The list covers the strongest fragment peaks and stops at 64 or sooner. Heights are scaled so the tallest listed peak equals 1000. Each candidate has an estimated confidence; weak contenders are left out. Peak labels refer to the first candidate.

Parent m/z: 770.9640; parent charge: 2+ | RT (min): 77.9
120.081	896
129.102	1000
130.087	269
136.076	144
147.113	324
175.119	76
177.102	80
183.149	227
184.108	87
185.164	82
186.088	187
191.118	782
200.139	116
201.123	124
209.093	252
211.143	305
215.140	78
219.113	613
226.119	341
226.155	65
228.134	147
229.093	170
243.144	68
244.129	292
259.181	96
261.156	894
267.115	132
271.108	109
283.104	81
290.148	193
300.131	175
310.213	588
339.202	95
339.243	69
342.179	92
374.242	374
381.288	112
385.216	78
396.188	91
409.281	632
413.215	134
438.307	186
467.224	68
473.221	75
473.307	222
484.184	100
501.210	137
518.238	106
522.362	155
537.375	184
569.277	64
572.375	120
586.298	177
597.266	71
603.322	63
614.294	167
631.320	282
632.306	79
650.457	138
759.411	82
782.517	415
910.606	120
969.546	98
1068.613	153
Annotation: 120.081 -> immonium F, 129.102 -> y(1)-H2O, 130.087 -> y(1)-NH3, 147.113 -> y(1), 183.149 -> internal PI-CO, 186.088 -> internal AN, 191.118 -> a(2), 200.139 -> internal NL-CO, 211.143 -> internal PI, 219.113 -> b(2), 226.155 -> internal KP, 228.134 -> internal NL, 229.093 -> internal NN, 243.144 -> y(2)-H2O, 244.129 -> y(2)-NH3, 261.156 -> y(2), 290.148 -> b(3), 300.131 -> internal ANN, 310.213 -> internal PIV, 342.179 -> internal NNL, 374.242 -> y(3), 409.281 -> internal PIVV, 413.215 -> internal ANNL, 438.307 -> internal KPIV, 473.307 -> y(4), 501.210 -> b(5)-NH3, 518.238 -> b(5), 522.362 -> internal PIVVI, 572.375 -> y(5), 603.322 -> a(6), 614.294 -> b(6)-NH3, 631.320 -> b(6), 759.411 -> b(7), 782.517 -> y(7), 910.606 -> y(8), 969.546 -> b(9), 1068.613 -> b(10)
Peptide call: AFANNLKPIVVINK
Chance of being right: 99%
Alternative assignments: none found
Modifications: none
Elemental formula: C72H121N19O18
Monoisotopic mass: 1539.9137 Da
Share of listed intensity explained: 78%
Bonds covered: 10 of 13
Species: Proteus mirabilis
Observed mass: 1539.913 Da

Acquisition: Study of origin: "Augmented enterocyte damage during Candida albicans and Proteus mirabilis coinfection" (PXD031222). Organisms in this study: Candida albicans and Proteus mirabilis HI4320. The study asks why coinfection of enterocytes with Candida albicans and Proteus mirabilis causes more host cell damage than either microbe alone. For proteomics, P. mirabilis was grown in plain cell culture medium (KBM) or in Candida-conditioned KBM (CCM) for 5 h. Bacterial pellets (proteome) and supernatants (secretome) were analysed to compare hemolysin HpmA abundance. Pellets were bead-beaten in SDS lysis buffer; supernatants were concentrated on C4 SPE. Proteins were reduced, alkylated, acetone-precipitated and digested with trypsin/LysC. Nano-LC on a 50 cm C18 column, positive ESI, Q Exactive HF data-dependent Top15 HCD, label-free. Recorded for this sample: strain: HI4320; medium: KBM cell culture medium; treatment: none (unconditioned medium); time: 5 h. Enzyme: trypsin. Data acquired on Q Exactive HF.